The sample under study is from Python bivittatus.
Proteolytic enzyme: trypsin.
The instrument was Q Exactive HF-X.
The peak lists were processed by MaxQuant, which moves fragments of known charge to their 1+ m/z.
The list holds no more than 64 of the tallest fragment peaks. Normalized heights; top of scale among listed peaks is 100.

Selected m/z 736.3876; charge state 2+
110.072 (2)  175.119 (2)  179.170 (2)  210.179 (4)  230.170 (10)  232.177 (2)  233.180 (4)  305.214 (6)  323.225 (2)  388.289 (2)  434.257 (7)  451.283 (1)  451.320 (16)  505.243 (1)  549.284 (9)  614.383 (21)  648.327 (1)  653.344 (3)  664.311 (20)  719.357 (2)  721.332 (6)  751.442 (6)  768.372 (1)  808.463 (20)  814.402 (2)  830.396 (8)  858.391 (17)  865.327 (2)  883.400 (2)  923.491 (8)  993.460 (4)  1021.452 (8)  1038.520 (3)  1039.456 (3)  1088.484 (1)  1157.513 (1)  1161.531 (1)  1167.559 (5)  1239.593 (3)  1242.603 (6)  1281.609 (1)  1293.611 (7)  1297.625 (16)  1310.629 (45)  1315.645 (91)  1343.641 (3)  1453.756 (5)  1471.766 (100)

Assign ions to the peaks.
110.072: Imm-H
305.214: tag ion
434.257: b(1)
451.320: y(1)
549.284: b(2)
614.383: y(2)
664.311: b(3)
721.332: b(4)
751.442: y(3)
808.463: y(4)
830.396: a(5)
858.391: b(5)
923.491: y(5)
993.460: a(6)
1021.452: b(6)
1038.520: y(6)
1471.766: prec

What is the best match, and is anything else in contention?
* (tmtpro)-EDN(deam)GHYK(tmtpro) [99%]

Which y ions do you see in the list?
y1, y2, y3, y4, y5 and y6.

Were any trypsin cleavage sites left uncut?
No missed sites.